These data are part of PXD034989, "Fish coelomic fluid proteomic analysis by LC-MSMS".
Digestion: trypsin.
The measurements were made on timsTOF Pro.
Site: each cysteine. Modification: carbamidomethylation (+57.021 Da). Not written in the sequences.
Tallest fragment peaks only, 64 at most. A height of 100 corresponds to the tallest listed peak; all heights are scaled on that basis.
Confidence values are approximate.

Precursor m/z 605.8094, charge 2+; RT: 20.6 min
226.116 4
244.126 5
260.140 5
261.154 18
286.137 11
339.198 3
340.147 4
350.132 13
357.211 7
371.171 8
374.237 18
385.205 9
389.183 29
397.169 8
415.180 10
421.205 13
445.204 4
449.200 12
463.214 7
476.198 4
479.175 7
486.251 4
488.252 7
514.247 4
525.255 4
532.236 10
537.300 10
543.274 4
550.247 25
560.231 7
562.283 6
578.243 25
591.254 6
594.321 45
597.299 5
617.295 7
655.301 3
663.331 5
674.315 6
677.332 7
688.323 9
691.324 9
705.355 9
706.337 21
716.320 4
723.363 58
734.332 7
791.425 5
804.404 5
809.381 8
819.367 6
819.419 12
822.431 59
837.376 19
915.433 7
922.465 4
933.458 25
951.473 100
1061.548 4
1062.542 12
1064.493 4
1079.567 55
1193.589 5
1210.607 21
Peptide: MKEVEGYINK
Certainty: 99%
Modified residues: none | Molecular formula: C53H87N13O17S | Calculated monoisotopic mass: 1209.6064 Da | Precursor mass error: -1.7 ppm | Bond coverage: 9 of 9 | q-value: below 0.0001 | Observed mass: 1209.604 Da | Order taken from the database: none
Fragment annotation: 261.154 y2; 374.237 y3; 537.300 y4; 594.321 y5; 723.363 y6; 822.431 y7; 951.473 y8; 1079.567 y9; 260.140 b2; 389.183 b3; 488.252 b4; 617.295 b5; 674.315 b6; 837.376 b7; 1064.493 b9; 244.126 y2-NH3; 357.211 y3-NH3; 705.355 y6-H2O; 706.337 y6-NH3; 933.458 y8-H2O; 1061.548 y9-H2O; 1062.542 y9-NH3; 371.171 b3-H2O; 819.367 b7-H2O; 809.381 a7; 597.299 parent-NH3 2+; 1210.607 parent; 286.137 internal-VEG; 350.132 internal-EGY; 415.180 internal-EVEG; 449.200 internal-VEGY; 463.214 internal-EGYI; 486.251 internal-KEVE